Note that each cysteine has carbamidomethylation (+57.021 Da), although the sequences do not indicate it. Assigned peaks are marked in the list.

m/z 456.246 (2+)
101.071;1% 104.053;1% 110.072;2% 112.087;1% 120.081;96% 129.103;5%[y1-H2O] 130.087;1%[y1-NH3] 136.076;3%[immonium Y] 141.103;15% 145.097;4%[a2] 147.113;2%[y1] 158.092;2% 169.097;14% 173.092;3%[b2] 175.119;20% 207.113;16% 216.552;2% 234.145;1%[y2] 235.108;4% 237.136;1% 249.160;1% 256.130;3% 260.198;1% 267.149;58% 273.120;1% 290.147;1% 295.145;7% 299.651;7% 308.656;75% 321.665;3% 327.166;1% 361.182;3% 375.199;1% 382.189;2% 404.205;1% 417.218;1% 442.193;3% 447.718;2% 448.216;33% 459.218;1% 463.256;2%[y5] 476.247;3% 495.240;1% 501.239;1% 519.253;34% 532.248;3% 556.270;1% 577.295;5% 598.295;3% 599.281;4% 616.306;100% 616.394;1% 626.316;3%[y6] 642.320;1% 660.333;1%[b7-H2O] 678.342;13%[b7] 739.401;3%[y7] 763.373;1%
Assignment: TALYSAASK
Match probability: 0.65
Alternative assignments: none of these (0.35)

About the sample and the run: Derived from Mus musculus. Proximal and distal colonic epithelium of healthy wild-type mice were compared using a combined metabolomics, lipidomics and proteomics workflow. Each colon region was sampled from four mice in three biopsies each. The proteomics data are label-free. Proteolytic enzyme: trypsin. Precursors were fragmented using HCD; instrument: Q Exactive HF-X.